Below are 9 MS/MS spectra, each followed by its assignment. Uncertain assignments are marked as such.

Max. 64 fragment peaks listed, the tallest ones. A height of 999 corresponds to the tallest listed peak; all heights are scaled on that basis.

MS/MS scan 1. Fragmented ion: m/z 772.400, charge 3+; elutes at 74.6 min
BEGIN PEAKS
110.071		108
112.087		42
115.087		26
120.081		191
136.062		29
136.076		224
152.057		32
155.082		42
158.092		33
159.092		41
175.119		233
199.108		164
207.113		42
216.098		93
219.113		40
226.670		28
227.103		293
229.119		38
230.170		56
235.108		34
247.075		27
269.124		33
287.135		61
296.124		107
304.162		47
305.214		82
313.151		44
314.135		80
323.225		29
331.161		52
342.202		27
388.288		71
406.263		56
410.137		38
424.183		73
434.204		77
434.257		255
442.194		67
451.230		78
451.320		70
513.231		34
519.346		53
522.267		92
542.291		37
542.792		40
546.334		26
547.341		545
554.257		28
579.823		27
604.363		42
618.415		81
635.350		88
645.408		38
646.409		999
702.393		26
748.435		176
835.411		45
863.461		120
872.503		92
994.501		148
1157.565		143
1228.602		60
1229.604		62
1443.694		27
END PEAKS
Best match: [+304.2071]-ELVPESQAYMDLLAFER (0.99)
Modifications: a TMTpro tag on the N-terminus
Matched peaks: 112.087: imm. R-NH3, 120.081: imm. F, 136.076: imm. Y, 158.092: y1-NH3, 175.119: y1, 199.108: internal PE-CO, 207.113: internal AY-CO, 216.098: internal SQ, 219.113: internal AF, 227.103: internal PE, 229.119: internal DL, 235.108: internal AY, 247.075: internal MD, 287.135: y2-NH3, 296.124: internal PES-H2O, 304.162: y2, 305.214: cleaved tag, 314.135: internal PES, 342.202: internal DLL, 406.263: a1, 410.137: internal YMD, 434.204: y3-NH3, 434.257: b1, 442.194: internal PESQ, 451.230: y3, 513.231: internal PESQA, 519.346: a2, 522.267: y4, 547.341: b2, 618.415: a3, 635.350: y5, 646.409: b3, 748.435: y6, 863.461: y7, 872.503: b5, 994.501: y8, 1157.565: y9, 1228.602: y10, 1229.604: y10 isotope, 1443.694: y12

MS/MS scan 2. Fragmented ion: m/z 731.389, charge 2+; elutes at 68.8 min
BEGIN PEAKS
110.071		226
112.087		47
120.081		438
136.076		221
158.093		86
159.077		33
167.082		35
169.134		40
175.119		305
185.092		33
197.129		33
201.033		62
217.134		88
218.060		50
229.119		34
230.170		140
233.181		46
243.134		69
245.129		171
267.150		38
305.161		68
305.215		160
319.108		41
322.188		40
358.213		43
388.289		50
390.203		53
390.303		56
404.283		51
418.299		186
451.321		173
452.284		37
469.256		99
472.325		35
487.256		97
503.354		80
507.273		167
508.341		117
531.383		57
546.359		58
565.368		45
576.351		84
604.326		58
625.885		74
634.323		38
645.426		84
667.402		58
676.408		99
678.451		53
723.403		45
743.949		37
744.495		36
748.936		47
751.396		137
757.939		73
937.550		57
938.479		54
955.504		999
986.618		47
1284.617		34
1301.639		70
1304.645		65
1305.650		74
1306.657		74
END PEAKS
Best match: [+304.2071]-SDPFLEFFR (0.99)
Modifications: a TMTpro tag on the N-terminus; Organism: Homo sapiens
Matched peaks: 112.087: imm. R-NH3, 120.081: imm. F, 158.093: y1-NH3, 175.119: y1, 305.161: y2-NH3, 305.215: cleaved tag, 322.188: y2, 358.213: internal PFL, 390.203: internal FLE, 469.256: y3, 487.256: internal PFLE, 507.273: b2, 604.326: b3, 634.323: internal PFLEF, 723.403: a4, 751.396: b4, 938.479: y7-NH3, 955.504: y7

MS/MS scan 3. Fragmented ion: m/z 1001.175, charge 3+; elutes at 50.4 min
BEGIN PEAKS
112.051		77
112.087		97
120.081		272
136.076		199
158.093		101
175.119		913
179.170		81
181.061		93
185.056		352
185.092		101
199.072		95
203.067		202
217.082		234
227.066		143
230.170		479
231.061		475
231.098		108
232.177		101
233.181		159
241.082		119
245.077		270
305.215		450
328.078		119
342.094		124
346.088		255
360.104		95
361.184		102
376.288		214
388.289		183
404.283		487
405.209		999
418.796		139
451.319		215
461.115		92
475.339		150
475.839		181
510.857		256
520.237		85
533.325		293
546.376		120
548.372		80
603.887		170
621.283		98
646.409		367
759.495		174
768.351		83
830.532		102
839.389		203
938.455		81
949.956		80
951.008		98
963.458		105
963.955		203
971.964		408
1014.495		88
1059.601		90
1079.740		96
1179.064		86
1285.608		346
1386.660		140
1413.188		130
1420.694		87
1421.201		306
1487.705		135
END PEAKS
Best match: [+304.2071]-VEIIANDQGNRTTPSYVAFTDTER (0.50); or [+304.2071]-VEILANDQGNRTTPSYVAFTDTER (0.50)
Matched peaks, taking the likeliest candidate: 112.087: imm. R-NH3, 120.081: imm. F, 136.076: imm. Y, 158.093: y1-NH3, 175.119: y1, 185.092: internal PS, 199.072: internal TD-H2O, 217.082: internal TD, 231.098: internal TE, 305.215: cleaved tag, 376.288: a1, 404.283: b1, 405.209: y3, 520.237: y4, 533.325: b2, 621.283: y5, 646.409: b3, 759.495: b4, 768.351: y6, 830.532: b5, 839.389: y7, 938.455: y8, 951.008: b15++, 963.458: y17-NH3++, 963.955: y17-NH3++ isotope, 971.964: y17++, 1059.601: b7, 1285.608: y11, 1386.660: y12, 1487.705: y13

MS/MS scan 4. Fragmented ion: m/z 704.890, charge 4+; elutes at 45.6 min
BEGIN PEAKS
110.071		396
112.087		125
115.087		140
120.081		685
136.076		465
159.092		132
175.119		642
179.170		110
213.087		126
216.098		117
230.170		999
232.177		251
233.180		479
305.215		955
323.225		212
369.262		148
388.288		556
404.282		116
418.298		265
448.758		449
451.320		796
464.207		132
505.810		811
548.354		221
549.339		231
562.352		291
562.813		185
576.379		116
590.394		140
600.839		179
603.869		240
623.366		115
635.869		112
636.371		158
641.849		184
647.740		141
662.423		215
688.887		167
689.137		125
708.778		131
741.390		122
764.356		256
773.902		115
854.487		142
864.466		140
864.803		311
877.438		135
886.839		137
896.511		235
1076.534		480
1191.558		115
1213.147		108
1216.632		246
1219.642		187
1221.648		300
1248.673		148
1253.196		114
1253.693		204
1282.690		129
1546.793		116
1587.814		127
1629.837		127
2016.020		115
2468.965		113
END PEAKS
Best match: [+304.2071]-K[+304.2071]GTDIM[+15.9949]YTGTLDCWRK[+304.2071] (0.99)
Modifications: a TMTpro tag on the N-terminus, a TMTpro tag on K1, oxidation on M6 and a TMTpro tag on K16; Organism: Homo sapiens
Matched peaks: 112.087: imm. R-NH3, 136.076: imm. Y, 159.092: imm. W, 305.215: cleaved tag, 369.262: b1++, 448.758: y4++, 451.320: y1, 505.810: b4++, 562.352: b5++, 562.813: y6++, 590.394: y2-NH3, 635.869: b6++, 636.371: b6++ isotope, 641.849: y8++, 688.887: p-CH4SO++++, 689.137: p-CH4SO++++ isotope, 773.902: y10++, 896.511: y4, 1282.690: y8, 1546.793: y10, 1629.837: y11-CH4SO, 2016.020: y15-CH4SO

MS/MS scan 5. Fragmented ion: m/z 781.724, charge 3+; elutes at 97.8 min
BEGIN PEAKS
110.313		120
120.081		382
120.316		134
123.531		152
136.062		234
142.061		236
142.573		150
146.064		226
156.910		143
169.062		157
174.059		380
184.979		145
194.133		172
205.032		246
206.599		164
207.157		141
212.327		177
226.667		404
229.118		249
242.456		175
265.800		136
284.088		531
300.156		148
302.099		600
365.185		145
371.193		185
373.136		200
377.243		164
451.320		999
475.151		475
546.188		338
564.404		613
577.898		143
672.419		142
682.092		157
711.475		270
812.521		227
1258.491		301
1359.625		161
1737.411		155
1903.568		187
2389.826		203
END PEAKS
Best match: [+42.0106]-MEGDAVEAIVEESETFIK[+304.2071] (0.90)
Modifications: acetylation on the N-terminus and a TMTpro tag on K18; Organism: Homo sapiens
Matched peaks: 120.081: imm. F, 146.064: a1, 174.059: b1, 284.088: internal EGD-H2O, 300.156: internal AVE, 302.099: internal EGD, 371.193: internal AVEA, 373.136: internal EGDA, 451.320: y1, 475.151: b4, 546.188: b5, 564.404: y2, 711.475: y3, 812.521: y4

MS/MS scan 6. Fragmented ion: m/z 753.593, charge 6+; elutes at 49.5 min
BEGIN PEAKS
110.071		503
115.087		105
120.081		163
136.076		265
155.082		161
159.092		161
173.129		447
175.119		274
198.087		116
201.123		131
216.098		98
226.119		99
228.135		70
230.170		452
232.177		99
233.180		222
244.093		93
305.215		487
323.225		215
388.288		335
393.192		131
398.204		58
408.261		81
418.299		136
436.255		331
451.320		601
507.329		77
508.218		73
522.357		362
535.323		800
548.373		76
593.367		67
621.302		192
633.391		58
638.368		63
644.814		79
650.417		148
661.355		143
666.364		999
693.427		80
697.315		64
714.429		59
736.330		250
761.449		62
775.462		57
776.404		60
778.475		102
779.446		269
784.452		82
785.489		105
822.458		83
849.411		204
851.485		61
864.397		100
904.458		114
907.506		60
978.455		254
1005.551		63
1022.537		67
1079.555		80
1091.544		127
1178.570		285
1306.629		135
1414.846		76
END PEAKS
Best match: [+304.2071]-MVMIQDGPQNTGADK[+304.2071]PLRITGDPYK[+304.2071]VQQAK[+304.2071] (0.90)
Modifications: a TMTpro tag on the N-terminus, a TMTpro tag on K15, a TMTpro tag on K25 and a TMTpro tag on K30; Organism: Homo sapiens
Matched peaks: 136.076: imm. Y, 244.093: internal GAD, 305.215: cleaved tag, 408.261: a1, 436.255: b1, 451.320: y1, 507.329: a2, 522.357: y2, 535.323: b2, 633.391: y3-NH3, 638.368: a3, 650.417: y3, 666.364: b3, 693.427: internal PYK[+304.2071], 778.475: y4, 779.446: b4, 785.489: y8++, 907.506: b5, 1022.537: b6, 1079.555: b7

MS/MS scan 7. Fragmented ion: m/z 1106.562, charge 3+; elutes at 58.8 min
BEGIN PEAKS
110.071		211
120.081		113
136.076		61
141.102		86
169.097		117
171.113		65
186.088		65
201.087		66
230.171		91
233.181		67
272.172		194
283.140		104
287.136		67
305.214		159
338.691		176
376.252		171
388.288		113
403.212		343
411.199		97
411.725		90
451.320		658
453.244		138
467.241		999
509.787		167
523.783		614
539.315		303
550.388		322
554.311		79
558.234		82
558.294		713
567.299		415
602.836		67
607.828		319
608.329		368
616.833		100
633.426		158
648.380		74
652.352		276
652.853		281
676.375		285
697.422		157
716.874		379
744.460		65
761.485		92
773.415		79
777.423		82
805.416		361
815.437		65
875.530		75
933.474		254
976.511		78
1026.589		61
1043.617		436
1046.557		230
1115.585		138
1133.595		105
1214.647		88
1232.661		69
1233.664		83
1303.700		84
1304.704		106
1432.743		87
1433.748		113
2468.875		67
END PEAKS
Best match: [+304.2071]-AYHEQLSVAEITNACFEPANQM[+15.9949]VK[+304.2071] (0.99)
Modifications: a TMTpro tag on the N-terminus, oxidation on M22 and a TMTpro tag on K24
Matched peaks: 110.071: imm. H, 120.081: imm. F, 136.076: imm. Y, 141.102: internal PA-CO, 169.097: internal PA, 171.113: internal VA, 186.088: internal NA, 201.087: internal AE, 283.140: internal PAN, 287.136: internal TNA, 305.214: cleaved tag, 338.691: b3++, 376.252: b1, 403.212: b4++, 411.199: internal PANQ, 451.320: y1, 467.241: b5++, 523.783: b6++, 539.315: b2, 550.388: y2, 554.311: y7++, 558.234: internal YHEQ, 558.294: b7-H2O++, 567.299: b7++, 607.828: b8-H2O++, 608.329: b8-H2O++ isotope, 616.833: b8++, 633.426: y3-CH4SO, 648.380: a3, 652.352: b9++, 652.853: b9++ isotope, 676.375: b3, 697.422: y3, 716.874: b10++, 761.485: y4-CH4SO, 773.415: b11++, 777.423: a4, 805.416: b4, 875.530: y5-CH4SO, 933.474: b5, 1043.617: y7-CH4SO, 1046.557: b6, 1115.585: b7-H2O, 1133.595: b7, 1214.647: b8-H2O, 1232.661: b8, 1233.664: b8 isotope, 1303.700: b9, 1304.704: b9 isotope, 1432.743: b10, 1433.748: b10 isotope

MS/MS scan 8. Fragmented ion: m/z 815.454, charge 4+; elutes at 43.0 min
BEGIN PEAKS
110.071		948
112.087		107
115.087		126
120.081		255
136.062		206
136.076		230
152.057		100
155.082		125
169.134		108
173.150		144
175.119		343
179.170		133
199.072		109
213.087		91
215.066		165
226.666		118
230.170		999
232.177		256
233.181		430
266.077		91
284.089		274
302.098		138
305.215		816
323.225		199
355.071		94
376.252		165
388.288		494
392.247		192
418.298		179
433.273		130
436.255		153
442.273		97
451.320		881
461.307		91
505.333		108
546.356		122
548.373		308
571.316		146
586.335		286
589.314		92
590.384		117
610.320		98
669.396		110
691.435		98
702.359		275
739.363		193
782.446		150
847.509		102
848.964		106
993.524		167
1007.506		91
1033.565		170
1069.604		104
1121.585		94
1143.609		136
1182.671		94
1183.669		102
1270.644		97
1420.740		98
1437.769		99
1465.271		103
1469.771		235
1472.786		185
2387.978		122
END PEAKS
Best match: [+304.2071]-SSMEK[+304.2071]PVAQEPERIEFGGNIK[+304.2071] (0.90)
Modifications: a TMTpro tag on the N-terminus, a TMTpro tag on K5 and a TMTpro tag on K21; Organism: Homo sapiens
Matched peaks: 112.087: imm. R-NH3, 120.081: imm. F, 305.215: cleaved tag, 392.247: b1, 451.320: y1, 586.335: b5++, 610.320: b3, 669.396: y9++, 739.363: b4, 782.446: y11++

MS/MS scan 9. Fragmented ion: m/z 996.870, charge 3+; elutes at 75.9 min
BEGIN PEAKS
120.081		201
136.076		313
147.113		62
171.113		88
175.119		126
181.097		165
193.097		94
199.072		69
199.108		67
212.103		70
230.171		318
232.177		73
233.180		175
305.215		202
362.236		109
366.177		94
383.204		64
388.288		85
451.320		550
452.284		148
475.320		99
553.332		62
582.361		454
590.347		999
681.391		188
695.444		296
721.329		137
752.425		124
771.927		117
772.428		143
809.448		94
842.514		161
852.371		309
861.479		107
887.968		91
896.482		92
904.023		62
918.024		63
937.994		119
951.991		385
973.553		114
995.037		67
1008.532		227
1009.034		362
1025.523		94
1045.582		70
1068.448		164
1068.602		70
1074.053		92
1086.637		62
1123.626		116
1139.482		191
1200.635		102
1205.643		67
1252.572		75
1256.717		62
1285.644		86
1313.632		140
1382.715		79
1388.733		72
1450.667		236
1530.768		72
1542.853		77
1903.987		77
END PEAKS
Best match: [+304.2071]-GLDPERIIGATDSSGELMFLMK[+304.2071] (0.99)
Modifications: a TMTpro tag on the N-terminus and a TMTpro tag on K22; Organism: Homo sapiens
Matched peaks: 120.081: imm. F, 171.113: internal IG, 305.215: cleaved tag, 362.236: b1, 383.204: internal PER, 451.320: y1, 475.320: b2, 582.361: y2, 590.347: b3, 695.444: y3, 771.927: b12++, 772.428: b12++ isotope, 842.514: y4, 951.991: b16++, 973.553: y5, 1008.532: b17++, 1009.034: y16++, 1068.602: b7-NH3, 1074.053: b18++, 1086.637: y6, 1542.853: b12, 1903.987: y15

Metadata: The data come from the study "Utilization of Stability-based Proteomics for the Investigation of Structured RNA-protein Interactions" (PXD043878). The sample originates from Homo sapiens. Recorded for this sample: strain: LNCaP; material: nuclear lysate. The enzyme used for digestion was trypsin. MS/MS on Orbitrap Exploris 480, fragmentation by HCD.